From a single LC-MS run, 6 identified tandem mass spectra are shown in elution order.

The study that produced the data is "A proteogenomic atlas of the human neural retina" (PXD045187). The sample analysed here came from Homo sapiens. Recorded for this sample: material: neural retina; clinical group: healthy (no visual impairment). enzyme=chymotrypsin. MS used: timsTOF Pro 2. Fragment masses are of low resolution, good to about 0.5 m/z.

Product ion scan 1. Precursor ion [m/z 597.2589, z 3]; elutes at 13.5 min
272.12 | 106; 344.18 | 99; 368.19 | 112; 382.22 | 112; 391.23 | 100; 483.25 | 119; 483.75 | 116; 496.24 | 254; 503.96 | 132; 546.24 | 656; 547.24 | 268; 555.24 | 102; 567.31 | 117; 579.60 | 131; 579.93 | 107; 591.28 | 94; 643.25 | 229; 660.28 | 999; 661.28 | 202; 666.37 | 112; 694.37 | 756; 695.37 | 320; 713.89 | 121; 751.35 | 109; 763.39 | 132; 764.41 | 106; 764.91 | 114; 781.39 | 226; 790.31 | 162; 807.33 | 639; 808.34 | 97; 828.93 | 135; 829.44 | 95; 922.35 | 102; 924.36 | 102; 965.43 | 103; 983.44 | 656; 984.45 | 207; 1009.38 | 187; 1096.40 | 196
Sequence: TEHQVVSSDFNSDTHS [secure]
Matched intensity: 82%
Cleavages seen: 9 of 15
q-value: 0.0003
Peak identities: 344.18 -> y3; 546.24 -> y5; 660.28 -> y6; 807.33 -> y7; 922.35 -> y8; 1009.38 -> y9; 1096.40 -> y10; 368.19 -> b3; 496.24 -> b4; 694.37 -> b6; 781.39 -> b7; 391.23 -> b7++; 983.44 -> b9; 643.25 -> y6-NH3; 790.31 -> y7-NH3; 763.39 -> b7-H2O; 965.43 -> b9-H2O; 483.25 -> b9-H2O++; 567.31 -> a5; 666.37 -> b12++ or a6; 591.28 -> precursor-H2O+++; 547.24 -> y5 13C; 661.28 -> y6 13C; 695.37 -> b6 13C; 808.34 -> y7 13C; 984.45 -> b9 13C

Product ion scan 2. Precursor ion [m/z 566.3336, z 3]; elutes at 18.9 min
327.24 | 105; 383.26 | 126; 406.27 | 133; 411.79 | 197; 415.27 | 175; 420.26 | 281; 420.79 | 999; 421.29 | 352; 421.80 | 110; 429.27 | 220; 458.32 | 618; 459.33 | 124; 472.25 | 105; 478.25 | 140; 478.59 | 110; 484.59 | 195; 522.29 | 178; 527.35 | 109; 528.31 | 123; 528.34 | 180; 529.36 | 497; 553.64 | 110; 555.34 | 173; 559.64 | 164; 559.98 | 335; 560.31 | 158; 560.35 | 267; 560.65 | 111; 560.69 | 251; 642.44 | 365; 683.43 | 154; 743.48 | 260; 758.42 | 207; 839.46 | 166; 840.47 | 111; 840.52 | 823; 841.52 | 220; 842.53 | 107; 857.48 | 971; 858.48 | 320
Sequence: SSKPKETVPTLAPKTL [probable]
Matched intensity: 61%
Cleavages seen: 6 of 15
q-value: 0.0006
Peak identities: 458.32 -> y4; 529.36 -> y5; 642.44 -> y6; 743.48 -> y7; 840.52 -> y8; 420.79 -> y8++; 758.42 -> b7; 857.48 -> b8; 429.27 -> b8++; 478.25 -> b9++; 839.46 -> b8-H2O; 528.31 -> b5 or b10++; 560.35 -> precursor-H2O+++; 459.33 -> y4 13C; 841.52 -> y8 13C; 858.48 -> b8 13C

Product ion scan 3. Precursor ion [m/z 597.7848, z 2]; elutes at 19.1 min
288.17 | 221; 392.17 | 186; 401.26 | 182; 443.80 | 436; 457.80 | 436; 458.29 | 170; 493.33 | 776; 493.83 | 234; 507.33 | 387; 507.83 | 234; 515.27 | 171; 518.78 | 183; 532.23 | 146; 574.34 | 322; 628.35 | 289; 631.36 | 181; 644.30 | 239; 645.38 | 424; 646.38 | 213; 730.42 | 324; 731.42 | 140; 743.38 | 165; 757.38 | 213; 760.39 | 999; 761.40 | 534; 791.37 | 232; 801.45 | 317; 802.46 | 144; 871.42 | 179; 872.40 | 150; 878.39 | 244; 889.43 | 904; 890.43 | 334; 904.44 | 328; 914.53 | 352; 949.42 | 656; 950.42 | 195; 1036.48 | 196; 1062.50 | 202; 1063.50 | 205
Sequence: ASFEDAKEALN [secure]
Matched intensity: 51%
Cleavages seen: 8 of 10
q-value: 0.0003
Peak identities: 574.34 -> y5; 645.38 -> y6; 760.39 -> y7; 889.43 -> y8; 1036.48 -> y9; 518.78 -> y9++; 878.39 -> b8; 949.42 -> b9; 1062.50 -> b10; 628.35 -> y6-NH3; 743.38 -> y7-NH3; 871.42 -> y8-H2O; 288.17 -> b3-H2O; 532.23 -> b5-H2O; 646.38 -> y6 13C; 761.40 -> y7 13C; 890.43 -> y8 13C; 950.42 -> b9 13C

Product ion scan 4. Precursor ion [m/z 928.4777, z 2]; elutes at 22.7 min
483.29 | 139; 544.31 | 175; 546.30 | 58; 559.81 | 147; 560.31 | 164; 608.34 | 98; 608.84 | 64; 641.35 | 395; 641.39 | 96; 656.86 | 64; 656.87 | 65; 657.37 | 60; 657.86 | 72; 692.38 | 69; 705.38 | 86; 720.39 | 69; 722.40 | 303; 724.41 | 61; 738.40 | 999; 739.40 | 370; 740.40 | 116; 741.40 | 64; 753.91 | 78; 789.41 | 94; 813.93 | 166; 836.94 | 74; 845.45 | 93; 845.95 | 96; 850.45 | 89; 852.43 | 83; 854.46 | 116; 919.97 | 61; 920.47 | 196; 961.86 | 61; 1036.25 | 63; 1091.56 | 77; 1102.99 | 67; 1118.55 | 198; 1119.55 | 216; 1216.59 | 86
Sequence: ASAPRPAAPANNPPPPSLM [secure]
Matched intensity: 60%
Cleavages seen: 8 of 18
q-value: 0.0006
Peak identities: 544.31 -> y5; 641.35 -> y6; 738.40 -> y7; 852.43 -> y8; 813.93 -> y16++; 483.29 -> b5; 722.40 -> b8; 1118.55 -> b12; 559.81 -> b12++; 608.34 -> b13++; 656.87 -> b14++; 753.91 -> b16++; 720.39 -> y7-H2O; 705.38 -> b8-NH3; 739.40 -> y7 13C

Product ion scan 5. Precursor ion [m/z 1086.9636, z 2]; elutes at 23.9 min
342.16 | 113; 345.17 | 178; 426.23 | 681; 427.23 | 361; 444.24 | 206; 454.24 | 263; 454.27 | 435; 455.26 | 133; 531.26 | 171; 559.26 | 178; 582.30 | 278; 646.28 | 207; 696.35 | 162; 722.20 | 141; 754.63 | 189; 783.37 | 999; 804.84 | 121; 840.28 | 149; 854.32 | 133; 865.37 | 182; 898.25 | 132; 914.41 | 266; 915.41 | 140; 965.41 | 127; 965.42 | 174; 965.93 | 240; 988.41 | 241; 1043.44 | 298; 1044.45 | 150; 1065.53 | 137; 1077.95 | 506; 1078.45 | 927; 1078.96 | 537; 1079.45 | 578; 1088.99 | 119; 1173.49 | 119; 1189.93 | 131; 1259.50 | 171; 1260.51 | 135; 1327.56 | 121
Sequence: DQTVSDNELQEMSNQGSKY [secure]
Matched intensity: 62%
Cleavages seen: 11 of 18
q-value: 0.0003
Peak identities: 454.27 -> y4; 582.30 -> y5; 696.35 -> y6; 783.37 -> y7; 914.41 -> y8; 1043.44 -> y9; 865.37 -> y15++; 965.93 -> y17++; 345.17 -> b3; 444.24 -> b4; 531.26 -> b5; 646.28 -> b6; 1259.50 -> b11; 426.23 -> b4-H2O; 1078.45 -> precursor-H2O++; 1078.96 -> precursor-NH3++; 455.26 -> y4 13C; 915.41 -> y8 13C; 1044.45 -> y9 13C; 1260.51 -> b11 13C

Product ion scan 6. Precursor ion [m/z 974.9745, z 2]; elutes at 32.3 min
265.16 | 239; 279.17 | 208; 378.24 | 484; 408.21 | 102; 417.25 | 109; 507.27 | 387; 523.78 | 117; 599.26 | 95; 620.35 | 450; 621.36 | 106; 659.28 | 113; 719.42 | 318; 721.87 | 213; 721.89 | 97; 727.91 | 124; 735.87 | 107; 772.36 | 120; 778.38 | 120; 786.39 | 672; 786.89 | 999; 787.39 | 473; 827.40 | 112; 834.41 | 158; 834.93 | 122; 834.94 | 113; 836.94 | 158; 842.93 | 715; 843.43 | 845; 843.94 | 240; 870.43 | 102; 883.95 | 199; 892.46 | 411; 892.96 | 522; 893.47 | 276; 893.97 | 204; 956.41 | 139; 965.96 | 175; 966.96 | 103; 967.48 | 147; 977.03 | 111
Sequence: DVDGNGTISKNEVLEIVM[Oxidation] [probable]
Matched intensity: 42%
Cleavages seen: 8 of 17
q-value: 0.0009
Peak identities: 265.16 -> y2; 378.24 -> y3; 507.27 -> y4; 620.35 -> y5; 719.42 -> y6; 659.28 -> b7; 772.36 -> b8; 721.87 -> b14++; 786.39 -> b15++; 842.93 -> b16++; 892.46 -> b17++; 965.96 -> precursor-H2O++; 621.36 -> y5 13C